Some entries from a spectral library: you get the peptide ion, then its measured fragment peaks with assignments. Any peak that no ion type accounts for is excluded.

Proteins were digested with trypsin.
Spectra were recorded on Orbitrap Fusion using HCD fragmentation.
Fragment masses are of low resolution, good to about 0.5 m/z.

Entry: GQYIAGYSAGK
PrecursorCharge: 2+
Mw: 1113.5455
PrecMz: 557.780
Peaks
129.1:265(y1-H2O)  136.1:460(immonium Y)  147.1:139(y1)  169.0:316(b2-NH3)  186.1:873(b2)  204.2:103(y2)  275.1:95(y3)  332.2:174(b3-NH3)  349.2:351(b3)  362.1:320(y4)
525.3:147(y5)  548.8:253(parent-H2O^2)  582.3:503(y6)  583.3:103(y6+i)  653.4:999(y7)  654.3:267(y7+i)  766.4:442(y8)  767.4:227(y8+i)  929.5:723(y9)  930.5:338(y9+i)
Confidence in the match: 99%